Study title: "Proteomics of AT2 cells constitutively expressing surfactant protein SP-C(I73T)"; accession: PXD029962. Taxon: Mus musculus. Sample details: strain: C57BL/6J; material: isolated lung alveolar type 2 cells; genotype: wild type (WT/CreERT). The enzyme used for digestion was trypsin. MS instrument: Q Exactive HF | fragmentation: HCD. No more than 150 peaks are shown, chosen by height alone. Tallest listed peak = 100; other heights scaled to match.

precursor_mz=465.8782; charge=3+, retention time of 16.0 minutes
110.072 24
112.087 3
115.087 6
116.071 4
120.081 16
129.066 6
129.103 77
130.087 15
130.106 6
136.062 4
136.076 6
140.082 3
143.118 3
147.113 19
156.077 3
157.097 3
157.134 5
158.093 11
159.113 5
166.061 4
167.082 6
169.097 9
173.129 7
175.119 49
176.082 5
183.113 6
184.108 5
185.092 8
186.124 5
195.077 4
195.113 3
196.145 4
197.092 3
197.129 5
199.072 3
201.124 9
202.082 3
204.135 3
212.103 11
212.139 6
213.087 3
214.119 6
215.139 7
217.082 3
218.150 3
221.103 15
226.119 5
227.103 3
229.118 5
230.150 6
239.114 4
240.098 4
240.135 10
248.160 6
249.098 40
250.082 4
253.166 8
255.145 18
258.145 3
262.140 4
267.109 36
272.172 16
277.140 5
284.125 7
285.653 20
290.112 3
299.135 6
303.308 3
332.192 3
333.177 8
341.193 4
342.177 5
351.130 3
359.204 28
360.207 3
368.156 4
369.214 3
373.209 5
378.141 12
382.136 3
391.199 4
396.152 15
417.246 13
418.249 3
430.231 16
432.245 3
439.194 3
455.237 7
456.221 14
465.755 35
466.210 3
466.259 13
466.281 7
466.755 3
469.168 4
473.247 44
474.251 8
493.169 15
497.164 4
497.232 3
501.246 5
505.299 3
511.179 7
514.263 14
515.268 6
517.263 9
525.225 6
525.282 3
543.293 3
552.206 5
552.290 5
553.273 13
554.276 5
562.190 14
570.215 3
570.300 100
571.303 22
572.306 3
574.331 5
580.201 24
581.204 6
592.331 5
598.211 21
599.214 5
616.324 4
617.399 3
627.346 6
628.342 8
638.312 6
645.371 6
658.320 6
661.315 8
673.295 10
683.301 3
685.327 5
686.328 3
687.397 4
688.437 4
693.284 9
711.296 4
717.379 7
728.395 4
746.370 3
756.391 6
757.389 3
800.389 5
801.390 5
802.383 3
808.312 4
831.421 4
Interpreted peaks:
110.072: immonium H
112.087: immonium R-NH3
157.097: internal SP-CO
158.093: y_1-NH3
167.082: internal SP-H2O
173.129: internal SL-CO
175.119: y_1
183.113: internal SL-H2O
184.108: internal PN-CO
185.092: internal SP
201.124: internal SL
202.082: internal NS
212.103: internal PN
213.087: internal DP
229.118: internal LD
239.114: a_2
249.098: b_2-H2O
255.145: y_2-NH3
267.109: b_2
272.172: y_2
277.140: y_5-NH3++
285.653: y_5++
299.135: internal PNS
341.193: y_3-H2O
342.177: y_3-NH3
359.204: y_3
360.207: y_3 isotope
368.156: a_3
378.141: b_3-H2O
382.136: internal HQ[+0.9840]D
391.199: y_7-NH3++
396.152: b_3
455.237: y_4-H2O
456.221: y_4-NH3
469.168: internal HQ[+0.9840]DS
473.247: y_4
474.251: y_4 isotope
493.169: b_4-H2O
511.179: b_4
552.290: y_5-H2O
553.273: y_5-NH3
554.276: y_5-NH3 isotope
570.215: a_5
570.300: y_5
571.303: y_5 isotope
572.306: y_5 2nd isotope
580.201: b_5-H2O
581.204: b_5-H2O isotope
598.211: b_5
599.214: b_5 isotope
683.301: a_6
685.327: y_6
686.328: y_6 isotope
693.284: b_6-H2O
711.296: b_6
808.312: b_7-H2O
Proposed sequence: EHQ[+0.9840]DSLDPNSPR
How sure: confident
Calculated monoisotopic mass: 1394.6062 Da
Mass error: +4.7 ppm
Protein match: Cytochrome P450 2F2 (Cyp2f2, P33267)
Neutral mass: 1394.613 Da
Stretches of unproven order: E1-H2